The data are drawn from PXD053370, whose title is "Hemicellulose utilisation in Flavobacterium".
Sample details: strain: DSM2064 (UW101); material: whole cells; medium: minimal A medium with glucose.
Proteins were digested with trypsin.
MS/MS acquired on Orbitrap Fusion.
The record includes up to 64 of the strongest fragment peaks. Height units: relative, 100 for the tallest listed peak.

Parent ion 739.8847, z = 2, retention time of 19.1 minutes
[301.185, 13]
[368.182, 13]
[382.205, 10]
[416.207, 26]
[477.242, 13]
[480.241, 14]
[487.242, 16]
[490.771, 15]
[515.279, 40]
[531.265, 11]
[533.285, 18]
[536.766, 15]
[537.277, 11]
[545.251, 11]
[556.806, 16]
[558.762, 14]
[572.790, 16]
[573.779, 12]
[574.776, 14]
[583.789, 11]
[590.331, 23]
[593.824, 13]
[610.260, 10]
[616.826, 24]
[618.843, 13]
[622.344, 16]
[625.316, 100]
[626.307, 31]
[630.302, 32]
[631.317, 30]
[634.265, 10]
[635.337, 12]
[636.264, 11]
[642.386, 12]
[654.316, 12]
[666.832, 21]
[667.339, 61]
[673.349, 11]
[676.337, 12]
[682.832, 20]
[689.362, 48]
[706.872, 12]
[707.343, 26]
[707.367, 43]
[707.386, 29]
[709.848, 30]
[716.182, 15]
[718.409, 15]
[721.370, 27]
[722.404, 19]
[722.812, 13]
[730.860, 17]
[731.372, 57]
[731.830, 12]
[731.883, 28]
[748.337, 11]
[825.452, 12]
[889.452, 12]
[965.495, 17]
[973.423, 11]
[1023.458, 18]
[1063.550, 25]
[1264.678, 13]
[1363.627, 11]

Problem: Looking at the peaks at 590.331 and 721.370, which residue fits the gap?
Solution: The residue mass of methionine (M) is 131.040, which matches the gap of 131.039.

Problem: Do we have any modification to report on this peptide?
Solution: No, none to report.

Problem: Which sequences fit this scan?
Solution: TKADVDKMGMALAK
Probability: 99%

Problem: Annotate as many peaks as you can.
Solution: {"b3+": 301.185, "b4+": 416.207, "b5+": 515.279, "b11++": 574.776, "y6+": 590.331, "y12++": 625.316, "b6+": 630.302, "b12++": 631.317, "b13++": 666.832, "y13++": 689.362, "y7+": 721.370, "parent-NH3++": 731.372, "b8+": 889.452, "y10+": 1063.550}

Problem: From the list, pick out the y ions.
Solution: y6, y7, y10, y12 and y13.

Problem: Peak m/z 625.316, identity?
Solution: It is y12++ at m/z 625.316: the last 12 residues (ADVDKMGMALAK), charge 2+.

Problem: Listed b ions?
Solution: b3, b4, b5, b6, b8, b11, b12 and b13.

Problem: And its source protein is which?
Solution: Elongation factor G (fusA, A0AA94F027, Flavobacterium columnare), residues 435 to 448; number of other genes with the same peptide: 1.